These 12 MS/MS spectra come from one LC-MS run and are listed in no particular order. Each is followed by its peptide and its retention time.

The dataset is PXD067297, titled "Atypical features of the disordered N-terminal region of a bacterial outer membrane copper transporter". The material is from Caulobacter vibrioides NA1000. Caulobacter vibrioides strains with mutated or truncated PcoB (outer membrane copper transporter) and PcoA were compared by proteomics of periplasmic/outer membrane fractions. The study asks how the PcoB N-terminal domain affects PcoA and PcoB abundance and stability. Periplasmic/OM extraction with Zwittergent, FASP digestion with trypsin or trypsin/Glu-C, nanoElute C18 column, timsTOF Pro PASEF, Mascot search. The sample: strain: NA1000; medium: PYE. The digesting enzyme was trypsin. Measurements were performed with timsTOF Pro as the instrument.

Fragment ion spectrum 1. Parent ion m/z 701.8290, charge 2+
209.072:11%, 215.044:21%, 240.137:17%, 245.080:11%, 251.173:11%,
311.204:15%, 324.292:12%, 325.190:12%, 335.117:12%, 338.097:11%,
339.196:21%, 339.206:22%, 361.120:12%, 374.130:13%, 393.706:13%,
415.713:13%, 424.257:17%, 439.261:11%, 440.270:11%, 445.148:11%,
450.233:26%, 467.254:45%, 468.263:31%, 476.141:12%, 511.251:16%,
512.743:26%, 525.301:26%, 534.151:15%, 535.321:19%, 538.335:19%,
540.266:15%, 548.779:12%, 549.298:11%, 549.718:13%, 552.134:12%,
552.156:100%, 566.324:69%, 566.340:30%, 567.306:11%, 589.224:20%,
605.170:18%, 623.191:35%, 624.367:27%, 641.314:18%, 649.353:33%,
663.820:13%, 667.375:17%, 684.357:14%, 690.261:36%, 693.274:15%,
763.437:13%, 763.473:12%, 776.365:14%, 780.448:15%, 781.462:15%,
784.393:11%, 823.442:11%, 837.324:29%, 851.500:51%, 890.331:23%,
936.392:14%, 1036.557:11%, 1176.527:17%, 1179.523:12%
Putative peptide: NLPAAVTLAC[Carbamidomethyl]EDE
ID confidence: very strong
Fragment ions:
209.072:11% ?, 215.044:21% ?, 240.137:17% ?, 245.080:11% y2-18, 251.173:11% ?,
311.204:15% ?, 324.292:12% ?, 325.190:12% b3, 335.117:12% ?, 338.097:11% ?,
339.196:21% ?, 339.206:22% ?, 361.120:12% ?, 374.130:13% ?, 393.706:13% ?,
415.713:13% ?, 424.257:17% ?, 439.261:11% a5, 440.270:11% ?, 445.148:11% ?,
450.233:26% b5-17, 467.254:45% b5, 468.263:31% ?, 476.141:12% internal AC[Carbamidomethyl]ED, 511.251:16% ?,
512.743:26% ?, 525.301:26% ?, 534.151:15% y4-18, 535.321:19% ?, 538.335:19% ?,
540.266:15% ?, 548.779:12% ?, 549.298:11% b6-17, 549.718:13% ?, 552.134:12% ?,
552.156:100% y4, 566.324:69% b6, 566.340:30% ?, 567.306:11% ?, 589.224:20% ?,
605.170:18% ?, 623.191:35% y5, 624.367:27% ?, 641.314:18% ?, 649.353:33% b7-18,
663.820:13% ?, 667.375:17% b7, 684.357:14% ?, 690.261:36% ?, 693.274:15% ?,
763.437:13% b8-17, 763.473:12% ?, 776.365:14% ?, 780.448:15% b8, 781.462:15% ?,
784.393:11% ?, 823.442:11% ?, 837.324:29% y7, 851.500:51% b9, 890.331:23% ?,
936.392:14% y8, 1036.557:11% ?, 1176.527:17% ?, 1179.523:12% ?
RT: 37.1 min

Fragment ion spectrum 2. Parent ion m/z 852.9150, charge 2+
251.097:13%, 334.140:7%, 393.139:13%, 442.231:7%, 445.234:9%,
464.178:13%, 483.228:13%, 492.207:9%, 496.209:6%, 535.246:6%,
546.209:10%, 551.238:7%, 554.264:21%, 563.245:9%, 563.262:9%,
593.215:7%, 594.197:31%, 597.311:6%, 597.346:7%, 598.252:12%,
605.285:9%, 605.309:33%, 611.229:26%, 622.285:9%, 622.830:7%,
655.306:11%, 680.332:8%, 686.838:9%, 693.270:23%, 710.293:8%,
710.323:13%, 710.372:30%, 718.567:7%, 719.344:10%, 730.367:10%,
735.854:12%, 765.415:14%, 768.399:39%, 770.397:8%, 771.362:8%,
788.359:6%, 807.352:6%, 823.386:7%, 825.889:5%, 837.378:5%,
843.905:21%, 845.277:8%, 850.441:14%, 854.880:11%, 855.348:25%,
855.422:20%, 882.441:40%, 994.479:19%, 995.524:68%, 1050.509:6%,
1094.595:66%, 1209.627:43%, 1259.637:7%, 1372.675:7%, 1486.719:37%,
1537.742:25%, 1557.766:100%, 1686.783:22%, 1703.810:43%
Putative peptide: RGGPDATINIVDYNAE
ID confidence: very strong
Fragment ions:
251.097:13% ?, 334.140:7% ?, 393.139:13% internal DYN, 442.231:7% internal NIVD, 445.234:9% ?,
464.178:13% internal DYNA, 483.228:13% b5, 492.207:9% internal VDYN, 496.209:6% y4, 535.246:6% ?,
546.209:10% ?, 551.238:7% ?, 554.264:21% b6, 563.245:9% ?, 563.262:9% ?,
593.215:7% y5-18, 594.197:31% y5-17, 597.311:6% ?, 597.346:7% ?, 598.252:12% ?,
605.285:9% ?, 605.309:33% b12(2+), 611.229:26% y5, 622.285:9% ?, 622.830:7% ?,
655.306:11% b7, 680.332:8% ?, 686.838:9% b13(2+), 693.270:23% y6-17, 710.293:8% y6,
710.323:13% ?, 710.372:30% ?, 718.567:7% ?, 719.344:10% ?, 730.367:10% ?,
735.854:12% ?, 765.415:14% ?, 768.399:39% b8, 770.397:8% ?, 771.362:8% ?,
788.359:6% ?, 807.352:6% ?, 823.386:7% y7, 825.889:5% ?, 837.378:5% ?,
843.905:21% precursor-18(2+), 845.277:8% ?, 850.441:14% ?, 854.880:11% ?, 855.348:25% ?,
855.422:20% ?, 882.441:40% b9, 994.479:19% ?, 995.524:68% b10, 1050.509:6% y9,
1094.595:66% b11, 1209.627:43% b12, 1259.637:7% ?, 1372.675:7% b13, 1486.719:37% b14,
1537.742:25% ?, 1557.766:100% b15, 1686.783:22% ?, 1703.810:43% ?
RT: 33.5 min

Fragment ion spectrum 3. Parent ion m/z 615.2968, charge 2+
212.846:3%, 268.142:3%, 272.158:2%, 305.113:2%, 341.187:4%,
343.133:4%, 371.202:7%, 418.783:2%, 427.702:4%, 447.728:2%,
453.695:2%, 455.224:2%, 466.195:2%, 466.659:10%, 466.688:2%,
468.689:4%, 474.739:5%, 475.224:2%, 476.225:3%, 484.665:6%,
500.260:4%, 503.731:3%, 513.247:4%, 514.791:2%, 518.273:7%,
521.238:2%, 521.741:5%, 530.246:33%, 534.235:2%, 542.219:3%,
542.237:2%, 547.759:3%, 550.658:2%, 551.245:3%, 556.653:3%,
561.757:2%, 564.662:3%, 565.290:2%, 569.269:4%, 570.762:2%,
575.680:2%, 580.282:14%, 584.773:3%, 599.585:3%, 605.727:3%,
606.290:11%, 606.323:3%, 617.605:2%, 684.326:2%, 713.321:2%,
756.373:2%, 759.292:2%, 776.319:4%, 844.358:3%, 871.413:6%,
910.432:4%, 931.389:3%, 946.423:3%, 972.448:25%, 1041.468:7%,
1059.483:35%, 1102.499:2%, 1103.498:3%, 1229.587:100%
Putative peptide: AVSTDTHFSHK
ID confidence: very strong
Fragment ions:
212.846:3% ?, 268.142:3% ?, 272.158:2% ?, 305.113:2% ?, 341.187:4% b4-18,
343.133:4% ?, 371.202:7% y3, 418.783:2% ?, 427.702:4% ?, 447.728:2% ?,
453.695:2% ?, 455.224:2% ?, 466.195:2% ?, 466.659:10% ?, 466.688:2% ?,
468.689:4% ?, 474.739:5% ?, 475.224:2% ?, 476.225:3% ?, 484.665:6% ?,
500.260:4% y4-18, 503.731:3% ?, 513.247:4% ?, 514.791:2% ?, 518.273:7% y4,
521.238:2% y9-18(2+), 521.741:5% y9-17(2+), 530.246:33% y9(2+), 534.235:2% ?, 542.219:3% ?,
542.237:2% b10(2+), 547.759:3% ?, 550.658:2% ?, 551.245:3% ?, 556.653:3% ?,
561.757:2% ?, 564.662:3% ?, 565.290:2% ?, 569.269:4% ?, 570.762:2% ?,
575.680:2% ?, 580.282:14% ?, 584.773:3% ?, 599.585:3% ?, 605.727:3% ?,
606.290:11% precursor-18(2+), 606.323:3% ?, 617.605:2% ?, 684.326:2% ?, 713.321:2% ?,
756.373:2% y6, 759.292:2% ?, 776.319:4% ?, 844.358:3% ?, 871.413:6% y7,
910.432:4% ?, 931.389:3% ?, 946.423:3% b9, 972.448:25% y8, 1041.468:7% y9-18,
1059.483:35% y9, 1102.499:2% ?, 1103.498:3% ?, 1229.587:100% precursor
RT: 14.2 min

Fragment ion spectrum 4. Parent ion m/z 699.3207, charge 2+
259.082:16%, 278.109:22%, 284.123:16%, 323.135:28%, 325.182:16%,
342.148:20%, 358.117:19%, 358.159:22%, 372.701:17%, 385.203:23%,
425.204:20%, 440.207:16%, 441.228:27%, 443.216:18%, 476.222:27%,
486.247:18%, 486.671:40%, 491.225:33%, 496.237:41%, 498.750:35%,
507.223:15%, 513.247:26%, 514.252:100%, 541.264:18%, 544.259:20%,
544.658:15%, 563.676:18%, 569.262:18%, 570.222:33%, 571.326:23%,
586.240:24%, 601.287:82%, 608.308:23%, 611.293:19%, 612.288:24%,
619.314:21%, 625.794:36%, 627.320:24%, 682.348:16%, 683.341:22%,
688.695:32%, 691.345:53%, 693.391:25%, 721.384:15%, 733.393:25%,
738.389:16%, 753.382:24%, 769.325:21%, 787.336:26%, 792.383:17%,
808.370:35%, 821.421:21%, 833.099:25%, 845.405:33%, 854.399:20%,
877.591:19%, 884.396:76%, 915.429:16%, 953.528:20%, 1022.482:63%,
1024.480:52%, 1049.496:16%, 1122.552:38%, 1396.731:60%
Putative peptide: LAEEAPADGPAVEE
ID confidence: very strong
Fragment ions:
259.082:16% ?, 278.109:22% ?, 284.123:16% internal PAD, 323.135:28% ?, 325.182:16% ?,
342.148:20% ?, 358.117:19% ?, 358.159:22% y3-18, 372.701:17% ?, 385.203:23% ?,
425.204:20% b4-18, 440.207:16% ?, 441.228:27% ?, 443.216:18% b4, 476.222:27% ?,
486.247:18% ?, 486.671:40% ?, 491.225:33% ?, 496.237:41% b5-18, 498.750:35% ?,
507.223:15% ?, 513.247:26% ?, 514.252:100% b5, 541.264:18% ?, 544.259:20% y5,
544.658:15% ?, 563.676:18% ?, 569.262:18% ?, 570.222:33% ?, 571.326:23% ?,
586.240:24% ?, 601.287:82% y6, 608.308:23% ?, 611.293:19% b6, 612.288:24% ?,
619.314:21% ?, 625.794:36% ?, 627.320:24% ?, 682.348:16% b7, 683.341:22% ?,
688.695:32% ?, 691.345:53% ?, 693.391:25% ?, 721.384:15% ?, 733.393:25% ?,
738.389:16% ?, 753.382:24% ?, 769.325:21% y8-18, 787.336:26% y8, 792.383:17% ?,
808.370:35% ?, 821.421:21% ?, 833.099:25% ?, 845.405:33% ?, 854.399:20% b9,
877.591:19% ?, 884.396:76% y9, 915.429:16% ?, 953.528:20% ?, 1022.482:63% b11,
1024.480:52% ?, 1049.496:16% ?, 1122.552:38% ?, 1396.731:60% ?
RT: 24.4 min

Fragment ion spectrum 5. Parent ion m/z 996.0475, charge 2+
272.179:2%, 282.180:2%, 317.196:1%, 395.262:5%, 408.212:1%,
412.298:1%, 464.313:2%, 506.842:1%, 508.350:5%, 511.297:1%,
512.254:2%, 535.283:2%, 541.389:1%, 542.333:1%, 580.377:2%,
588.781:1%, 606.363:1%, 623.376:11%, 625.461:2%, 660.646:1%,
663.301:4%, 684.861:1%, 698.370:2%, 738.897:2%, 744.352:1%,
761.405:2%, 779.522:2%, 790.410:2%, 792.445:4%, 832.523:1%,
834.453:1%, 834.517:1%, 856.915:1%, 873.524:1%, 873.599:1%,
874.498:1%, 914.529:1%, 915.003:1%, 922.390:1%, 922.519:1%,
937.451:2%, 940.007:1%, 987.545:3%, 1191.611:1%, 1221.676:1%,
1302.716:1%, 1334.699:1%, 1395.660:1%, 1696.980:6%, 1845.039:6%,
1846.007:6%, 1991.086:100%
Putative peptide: IPAIIDPNGPEGKPIALFE
ID confidence: very strong
Fragment ions:
272.179:2% ?, 282.180:2% b3, 317.196:1% ?, 395.262:5% b4, 408.212:1% y3,
412.298:1% ?, 464.313:2% ?, 506.842:1% ?, 508.350:5% b5, 511.297:1% ?,
512.254:2% ?, 535.283:2% ?, 541.389:1% ?, 542.333:1% internal PIALF, 580.377:2% ?,
588.781:1% ?, 606.363:1% ?, 623.376:11% b6, 625.461:2% ?, 660.646:1% ?,
663.301:4% ?, 684.861:1% y13(2+), 698.370:2% ?, 738.897:2% ?, 744.352:1% ?,
761.405:2% ?, 779.522:2% ?, 790.410:2% y15-17(2+), 792.445:4% b16(2+), 832.523:1% ?,
834.453:1% ?, 834.517:1% ?, 856.915:1% ?, 873.524:1% ?, 873.599:1% ?,
874.498:1% y8, 914.529:1% ?, 915.003:1% ?, 922.390:1% ?, 922.519:1% b18(2+),
937.451:2% ?, 940.007:1% ?, 987.545:3% precursor-17(2+), 1191.611:1% ?, 1221.676:1% ?,
1302.716:1% b13, 1334.699:1% ?, 1395.660:1% ?, 1696.980:6% b17, 1845.039:6% ?,
1846.007:6% ?, 1991.086:100% precursor
RT: 54.0 min

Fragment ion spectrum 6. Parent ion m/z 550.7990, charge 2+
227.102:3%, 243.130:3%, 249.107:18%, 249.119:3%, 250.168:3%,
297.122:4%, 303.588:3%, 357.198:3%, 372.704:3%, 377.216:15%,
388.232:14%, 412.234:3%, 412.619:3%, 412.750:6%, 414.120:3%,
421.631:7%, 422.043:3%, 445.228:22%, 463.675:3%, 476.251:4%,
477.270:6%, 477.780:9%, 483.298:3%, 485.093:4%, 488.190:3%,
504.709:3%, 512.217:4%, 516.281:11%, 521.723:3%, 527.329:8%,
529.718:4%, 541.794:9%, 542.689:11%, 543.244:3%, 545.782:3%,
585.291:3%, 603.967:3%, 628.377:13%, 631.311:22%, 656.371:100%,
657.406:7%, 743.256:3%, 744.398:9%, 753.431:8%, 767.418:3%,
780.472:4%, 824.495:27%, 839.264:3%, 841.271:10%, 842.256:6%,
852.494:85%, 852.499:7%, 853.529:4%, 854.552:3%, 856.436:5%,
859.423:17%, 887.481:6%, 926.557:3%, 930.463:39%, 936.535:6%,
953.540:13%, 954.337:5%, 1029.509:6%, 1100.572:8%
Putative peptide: IRGTVEPVTE
ID confidence: strong
Fragment ions:
227.102:3% internal EP, 243.130:3% ?, 249.107:18% y2, 249.119:3% ?, 250.168:3% ?,
297.122:4% ?, 303.588:3% ?, 357.198:3% ?, 372.704:3% ?, 377.216:15% b7(2+),
388.232:14% ?, 412.234:3% ?, 412.619:3% ?, 412.750:6% ?, 414.120:3% ?,
421.631:7% ?, 422.043:3% ?, 445.228:22% y4, 463.675:3% ?, 476.251:4% ?,
477.270:6% b9(2+), 477.780:9% ?, 483.298:3% ?, 485.093:4% ?, 488.190:3% ?,
504.709:3% ?, 512.217:4% ?, 516.281:11% ?, 521.723:3% ?, 527.329:8% b5,
529.718:4% ?, 541.794:9% precursor-18(2+), 542.689:11% ?, 543.244:3% ?, 545.782:3% ?,
585.291:3% ?, 603.967:3% ?, 628.377:13% a6, 631.311:22% ?, 656.371:100% b6,
657.406:7% ?, 743.256:3% ?, 744.398:9% ?, 753.431:8% b7, 767.418:3% ?,
780.472:4% ?, 824.495:27% a8, 839.264:3% ?, 841.271:10% ?, 842.256:6% ?,
852.494:85% b8, 852.499:7% ?, 853.529:4% ?, 854.552:3% ?, 856.436:5% ?,
859.423:17% ?, 887.481:6% ?, 926.557:3% ?, 930.463:39% ?, 936.535:6% ?,
953.540:13% b9, 954.337:5% ?, 1029.509:6% ?, 1100.572:8% ?
RT: 21.2 min

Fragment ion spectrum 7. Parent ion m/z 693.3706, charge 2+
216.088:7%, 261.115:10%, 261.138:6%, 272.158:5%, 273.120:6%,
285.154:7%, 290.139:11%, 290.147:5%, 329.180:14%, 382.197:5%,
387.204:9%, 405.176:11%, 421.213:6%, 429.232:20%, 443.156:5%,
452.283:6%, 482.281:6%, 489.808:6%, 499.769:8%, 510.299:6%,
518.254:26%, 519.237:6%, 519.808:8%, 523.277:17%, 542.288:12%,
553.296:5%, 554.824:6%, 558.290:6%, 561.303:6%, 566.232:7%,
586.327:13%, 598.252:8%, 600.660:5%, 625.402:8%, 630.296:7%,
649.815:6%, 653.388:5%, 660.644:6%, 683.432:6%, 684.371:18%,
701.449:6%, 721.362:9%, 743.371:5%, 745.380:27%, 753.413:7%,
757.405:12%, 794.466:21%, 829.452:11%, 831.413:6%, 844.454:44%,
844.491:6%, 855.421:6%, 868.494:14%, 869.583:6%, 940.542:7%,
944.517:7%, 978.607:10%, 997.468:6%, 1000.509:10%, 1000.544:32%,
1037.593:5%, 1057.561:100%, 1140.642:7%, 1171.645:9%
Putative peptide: GSAIGGVVNIIDDR
ID confidence: very strong
Fragment ions:
216.088:7% ?, 261.115:10% ?, 261.138:6% ?, 272.158:5% ?, 273.120:6% y2-17,
285.154:7% ?, 290.139:11% ?, 290.147:5% y2, 329.180:14% b4, 382.197:5% ?,
387.204:9% ?, 405.176:11% y3, 421.213:6% ?, 429.232:20% ?, 443.156:5% ?,
452.283:6% ?, 482.281:6% ?, 489.808:6% ?, 499.769:8% ?, 510.299:6% ?,
518.254:26% y4, 519.237:6% ?, 519.808:8% ?, 523.277:17% ?, 542.288:12% b7,
553.296:5% ?, 554.824:6% ?, 558.290:6% ?, 561.303:6% ?, 566.232:7% ?,
586.327:13% ?, 598.252:8% ?, 600.660:5% ?, 625.402:8% ?, 630.296:7% ?,
649.815:6% ?, 653.388:5% ?, 660.644:6% ?, 683.432:6% ?, 684.371:18% precursor-18(2+),
701.449:6% ?, 721.362:9% ?, 743.371:5% ?, 745.380:27% y6, 753.413:7% ?,
757.405:12% ?, 794.466:21% ?, 829.452:11% ?, 831.413:6% ?, 844.454:44% y7,
844.491:6% ?, 855.421:6% ?, 868.494:14% b10, 869.583:6% ?, 940.542:7% ?,
944.517:7% ?, 978.607:10% ?, 997.468:6% ?, 1000.509:10% ?, 1000.544:32% y9,
1037.593:5% ?, 1057.561:100% y10, 1140.642:7% ?, 1171.645:9% ?
RT: 43.0 min

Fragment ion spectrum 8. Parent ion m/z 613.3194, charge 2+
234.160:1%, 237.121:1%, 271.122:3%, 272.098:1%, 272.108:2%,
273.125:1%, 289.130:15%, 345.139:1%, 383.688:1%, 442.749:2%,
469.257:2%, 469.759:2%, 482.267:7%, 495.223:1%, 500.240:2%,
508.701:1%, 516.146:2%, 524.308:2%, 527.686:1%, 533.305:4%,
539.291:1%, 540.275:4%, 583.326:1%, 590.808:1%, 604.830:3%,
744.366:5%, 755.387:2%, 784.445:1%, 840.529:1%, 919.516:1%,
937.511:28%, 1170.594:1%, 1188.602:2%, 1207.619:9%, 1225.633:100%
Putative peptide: C[Carbamidomethyl]KPGSITPHTK
ID confidence: very strong
Fragment ions:
234.160:1% ?, 237.121:1% ?, 271.122:3% b2-18, 272.098:1% ?, 272.108:2% b2-17,
273.125:1% ?, 289.130:15% b2, 345.139:1% ?, 383.688:1% ?, 442.749:2% ?,
469.257:2% y9(2+), 469.759:2% ?, 482.267:7% y4, 495.223:1% ?, 500.240:2% ?,
508.701:1% ?, 516.146:2% ?, 524.308:2% y10-18(2+), 527.686:1% ?, 533.305:4% y10(2+),
539.291:1% ?, 540.275:4% b10(2+), 583.326:1% y5, 590.808:1% ?, 604.830:3% ?,
744.366:5% b7, 755.387:2% ?, 784.445:1% ?, 840.529:1% ?, 919.516:1% y9-18,
937.511:28% y9, 1170.594:1% ?, 1188.602:2% ?, 1207.619:9% ?, 1225.633:100% precursor
RT: 13.2 min

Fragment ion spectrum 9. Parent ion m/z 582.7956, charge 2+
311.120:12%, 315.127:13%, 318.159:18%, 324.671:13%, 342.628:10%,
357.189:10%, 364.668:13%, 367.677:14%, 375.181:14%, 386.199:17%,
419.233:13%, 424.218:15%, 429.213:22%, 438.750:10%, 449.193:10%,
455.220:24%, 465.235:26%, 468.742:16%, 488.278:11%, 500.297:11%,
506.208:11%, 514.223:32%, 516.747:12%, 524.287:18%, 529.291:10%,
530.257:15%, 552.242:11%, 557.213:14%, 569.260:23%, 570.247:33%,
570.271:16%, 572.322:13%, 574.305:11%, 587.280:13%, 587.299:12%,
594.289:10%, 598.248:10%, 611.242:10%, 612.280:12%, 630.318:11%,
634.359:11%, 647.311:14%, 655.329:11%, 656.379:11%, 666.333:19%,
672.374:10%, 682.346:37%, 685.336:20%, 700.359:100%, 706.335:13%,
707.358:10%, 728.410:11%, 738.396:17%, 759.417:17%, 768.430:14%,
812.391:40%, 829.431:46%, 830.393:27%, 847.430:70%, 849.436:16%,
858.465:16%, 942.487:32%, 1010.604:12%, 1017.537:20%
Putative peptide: SLANSGGLFLGE
ID confidence: very strong
Fragment ions:
311.120:12% ?, 315.127:13% ?, 318.159:18% ?, 324.671:13% ?, 342.628:10% ?,
357.189:10% ?, 364.668:13% ?, 367.677:14% ?, 375.181:14% ?, 386.199:17% b4,
419.233:13% ?, 424.218:15% ?, 429.213:22% ?, 438.750:10% ?, 449.193:10% ?,
455.220:24% b5-18, 465.235:26% y4, 468.742:16% ?, 488.278:11% ?, 500.297:11% ?,
506.208:11% ?, 514.223:32% ?, 516.747:12% ?, 524.287:18% ?, 529.291:10% ?,
530.257:15% b6, 552.242:11% ?, 557.213:14% ?, 569.260:23% ?, 570.247:33% b7-17,
570.271:16% ?, 572.322:13% ?, 574.305:11% ?, 587.280:13% b7, 587.299:12% ?,
594.289:10% ?, 598.248:10% ?, 611.242:10% ?, 612.280:12% ?, 630.318:11% ?,
634.359:11% ?, 647.311:14% ?, 655.329:11% ?, 656.379:11% ?, 666.333:19% ?,
672.374:10% ?, 682.346:37% b8-18, 685.336:20% ?, 700.359:100% b8, 706.335:13% ?,
707.358:10% ?, 728.410:11% ?, 738.396:17% ?, 759.417:17% ?, 768.430:14% ?,
812.391:40% ?, 829.431:46% ?, 830.393:27% ?, 847.430:70% b9, 849.436:16% ?,
858.465:16% ?, 942.487:32% ?, 1010.604:12% ?, 1017.537:20% b11
RT: 45.5 min

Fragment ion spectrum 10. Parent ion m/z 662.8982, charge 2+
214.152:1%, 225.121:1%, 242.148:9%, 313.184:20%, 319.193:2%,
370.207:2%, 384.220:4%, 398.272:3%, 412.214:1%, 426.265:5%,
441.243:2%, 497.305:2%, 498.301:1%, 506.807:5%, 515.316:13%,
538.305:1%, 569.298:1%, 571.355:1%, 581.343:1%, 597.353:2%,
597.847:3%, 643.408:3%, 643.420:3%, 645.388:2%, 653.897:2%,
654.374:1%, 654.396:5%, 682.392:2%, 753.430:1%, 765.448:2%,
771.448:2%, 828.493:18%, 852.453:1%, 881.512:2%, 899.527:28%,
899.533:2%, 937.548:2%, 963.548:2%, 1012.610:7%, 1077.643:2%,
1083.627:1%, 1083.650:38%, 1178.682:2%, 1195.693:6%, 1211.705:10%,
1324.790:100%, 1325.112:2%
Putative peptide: LQAIAGQKPVATK
ID confidence: very strong
Fragment ions:
214.152:1% a2, 225.121:1% b2-17, 242.148:9% b2, 313.184:20% b3, 319.193:2% y3,
370.207:2% internal IAGQ, 384.220:4% internal QAIA, 398.272:3% a4, 412.214:1% ?, 426.265:5% b4,
441.243:2% ?, 497.305:2% b5, 498.301:1% y10-17(2+), 506.807:5% y10(2+), 515.316:13% y5,
538.305:1% ?, 569.298:1% ?, 571.355:1% ?, 581.343:1% b12-17(2+), 597.353:2% y12-18(2+),
597.847:3% y12-17(2+), 643.408:3% y6, 643.420:3% ?, 645.388:2% ?, 653.897:2% precursor-18(2+),
654.374:1% ?, 654.396:5% precursor-17(2+), 682.392:2% b7, 753.430:1% ?, 765.448:2% ?,
771.448:2% ?, 828.493:18% y8, 852.453:1% ?, 881.512:2% y9-18, 899.527:28% ?,
899.533:2% y9, 937.548:2% ?, 963.548:2% ?, 1012.610:7% y10, 1077.643:2% b11,
1083.627:1% ?, 1083.650:38% y11, 1178.682:2% b12, 1195.693:6% ?, 1211.705:10% y12,
1324.790:100% precursor, 1325.112:2% ?
RT: 19.2 min

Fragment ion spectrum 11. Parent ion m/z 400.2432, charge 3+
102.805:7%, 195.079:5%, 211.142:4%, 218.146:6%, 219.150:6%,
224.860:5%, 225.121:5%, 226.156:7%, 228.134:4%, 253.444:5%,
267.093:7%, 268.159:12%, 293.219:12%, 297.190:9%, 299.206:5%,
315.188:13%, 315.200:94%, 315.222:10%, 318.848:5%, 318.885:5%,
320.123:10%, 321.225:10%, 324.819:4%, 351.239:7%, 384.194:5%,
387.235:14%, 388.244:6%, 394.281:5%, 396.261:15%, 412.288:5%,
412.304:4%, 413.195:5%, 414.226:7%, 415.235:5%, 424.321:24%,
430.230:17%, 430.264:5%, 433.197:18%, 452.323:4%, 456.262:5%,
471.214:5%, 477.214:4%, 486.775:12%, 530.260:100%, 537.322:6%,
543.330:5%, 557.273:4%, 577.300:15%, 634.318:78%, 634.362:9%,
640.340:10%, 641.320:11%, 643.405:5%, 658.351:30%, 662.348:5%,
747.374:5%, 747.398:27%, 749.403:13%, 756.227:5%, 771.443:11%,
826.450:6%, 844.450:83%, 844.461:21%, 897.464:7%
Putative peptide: ILKPIGFDPAK
ID confidence: very strong
Fragment ions:
102.805:7% ?, 195.079:5% ?, 211.142:4% ?, 218.146:6% y2, 219.150:6% ?,
224.860:5% ?, 225.121:5% ?, 226.156:7% ?, 228.134:4% ?, 253.444:5% ?,
267.093:7% ?, 268.159:12% ?, 293.219:12% ?, 297.190:9% y3-18, 299.206:5% ?,
315.188:13% ?, 315.200:94% y3, 315.222:10% ?, 318.848:5% ?, 318.885:5% ?,
320.123:10% internal GFD, 321.225:10% ?, 324.819:4% ?, 351.239:7% ?, 384.194:5% ?,
387.235:14% ?, 388.244:6% ?, 394.281:5% ?, 396.261:15% internal KPIG, 412.288:5% ?,
412.304:4% ?, 413.195:5% y4-17, 414.226:7% y8-17(2+), 415.235:5% internal PIGF, 424.321:24% ?,
430.230:17% y4, 430.264:5% ?, 433.197:18% ?, 452.323:4% b4, 456.262:5% ?,
471.214:5% ?, 477.214:4% ?, 486.775:12% y9(2+), 530.260:100% internal PIGFD, 537.322:6% ?,
543.330:5% y10(2+), 557.273:4% ?, 577.300:15% y5, 634.318:78% y6, 634.362:9% ?,
640.340:10% ?, 641.320:11% ?, 643.405:5% ?, 658.351:30% ?, 662.348:5% ?,
747.374:5% ?, 747.398:27% y7, 749.403:13% ?, 756.227:5% ?, 771.443:11% ?,
826.450:6% y8-18, 844.450:83% ?, 844.461:21% y8, 897.464:7% ?
RT: 30.2 min

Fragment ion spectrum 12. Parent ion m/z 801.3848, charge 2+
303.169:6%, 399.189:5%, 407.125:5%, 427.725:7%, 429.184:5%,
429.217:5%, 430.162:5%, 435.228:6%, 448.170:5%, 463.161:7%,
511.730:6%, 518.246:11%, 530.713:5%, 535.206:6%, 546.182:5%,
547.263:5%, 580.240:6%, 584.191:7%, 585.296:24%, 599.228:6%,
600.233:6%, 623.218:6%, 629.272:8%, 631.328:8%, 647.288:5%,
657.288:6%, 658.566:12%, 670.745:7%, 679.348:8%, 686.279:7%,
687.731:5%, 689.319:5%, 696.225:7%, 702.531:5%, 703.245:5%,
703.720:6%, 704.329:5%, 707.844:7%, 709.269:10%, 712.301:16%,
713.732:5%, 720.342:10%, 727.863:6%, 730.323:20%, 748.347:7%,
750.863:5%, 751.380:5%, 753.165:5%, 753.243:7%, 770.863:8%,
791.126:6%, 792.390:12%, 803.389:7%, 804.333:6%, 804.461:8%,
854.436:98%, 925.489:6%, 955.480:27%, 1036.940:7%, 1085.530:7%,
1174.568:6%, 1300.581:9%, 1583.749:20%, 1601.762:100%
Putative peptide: TSITDETPTARPSPE
ID confidence: very strong
Fragment ions:
303.169:6% ?, 399.189:5% ?, 407.125:5% ?, 427.725:7% y8(2+), 429.184:5% ?,
429.217:5% ?, 430.162:5% ?, 435.228:6% ?, 448.170:5% ?, 463.161:7% ?,
511.730:6% ?, 518.246:11% b5, 530.713:5% ?, 535.206:6% ?, 546.182:5% ?,
547.263:5% ?, 580.240:6% ?, 584.191:7% ?, 585.296:24% y5, 599.228:6% ?,
600.233:6% ?, 623.218:6% ?, 629.272:8% b6-18, 631.328:8% ?, 647.288:5% b6,
657.288:6% ?, 658.566:12% ?, 670.745:7% ?, 679.348:8% ?, 686.279:7% ?,
687.731:5% ?, 689.319:5% ?, 696.225:7% ?, 702.531:5% ?, 703.245:5% ?,
703.720:6% ?, 704.329:5% ?, 707.844:7% ?, 709.269:10% ?, 712.301:16% ?,
713.732:5% ?, 720.342:10% a7, 727.863:6% b14(2+), 730.323:20% b7-18, 748.347:7% b7,
750.863:5% y14(2+), 751.380:5% ?, 753.165:5% ?, 753.243:7% ?, 770.863:8% ?,
791.126:6% ?, 792.390:12% precursor-18(2+), 803.389:7% ?, 804.333:6% ?, 804.461:8% ?,
854.436:98% y8, 925.489:6% ?, 955.480:27% y9, 1036.940:7% ?, 1085.530:7% ?,
1174.568:6% ?, 1300.581:9% y12, 1583.749:20% ?, 1601.762:100% precursor
RT: 22.1 min